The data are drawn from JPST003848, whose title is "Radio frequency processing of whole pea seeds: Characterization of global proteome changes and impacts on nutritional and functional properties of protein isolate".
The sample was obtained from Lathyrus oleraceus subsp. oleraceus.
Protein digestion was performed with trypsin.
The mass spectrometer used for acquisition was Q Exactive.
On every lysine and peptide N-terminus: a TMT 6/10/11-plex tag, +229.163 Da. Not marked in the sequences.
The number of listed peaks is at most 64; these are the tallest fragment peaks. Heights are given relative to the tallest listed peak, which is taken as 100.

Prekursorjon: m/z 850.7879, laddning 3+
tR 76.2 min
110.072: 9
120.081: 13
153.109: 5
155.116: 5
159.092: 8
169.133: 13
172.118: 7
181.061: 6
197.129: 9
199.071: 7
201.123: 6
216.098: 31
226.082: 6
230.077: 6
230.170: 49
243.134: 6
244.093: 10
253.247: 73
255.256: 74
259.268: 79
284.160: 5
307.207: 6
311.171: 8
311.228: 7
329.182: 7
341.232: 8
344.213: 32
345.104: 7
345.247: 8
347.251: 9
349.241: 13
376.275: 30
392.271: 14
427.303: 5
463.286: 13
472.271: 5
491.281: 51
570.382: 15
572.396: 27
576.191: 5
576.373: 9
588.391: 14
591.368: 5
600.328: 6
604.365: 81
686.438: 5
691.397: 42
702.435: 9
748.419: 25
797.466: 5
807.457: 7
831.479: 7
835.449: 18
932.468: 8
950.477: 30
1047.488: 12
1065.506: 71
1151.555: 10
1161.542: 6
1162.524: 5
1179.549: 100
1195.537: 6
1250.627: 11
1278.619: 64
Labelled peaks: 376.275 (y1) | 588.391 (y3) | 702.435 (y4) | 831.479 (y5) | 344.213 (b1) | 491.281 (b2) | 604.365 (b3) | 691.397 (b4) | 748.419 (b5) | 835.449 (b6) | 950.477 (b7) | 1065.506 (b8) | 1179.549 (b9) | 1278.619 (b10) | 570.382 (y3-H2O) | 932.468 (b7-H2O) | 1047.488 (b8-H2O) | 1161.542 (b9-H2O) | 1162.524 (b9-NH3) | 463.286 (a2) | 576.373 (a3) | 807.457 (a6) | 1151.555 (a9) | 1250.627 (a10) | 201.123 (int(LS)) | 216.098 (int(SQ)) | 226.082 (int(EN-H2O)) | 230.077 (int(DN)) | 243.134 (int(IE)) | 244.093 (int(EN)) | 311.171 (int(ISQ-H2O)) | 329.182 (int(ISQ)) | 345.104 (int(DDN)) | 120.081 (imm F) | 230.170 (intact tag)
Assignment: NFLSGSDDNVISQIENP[Oxidation]VK
Match confidence: likely, 70%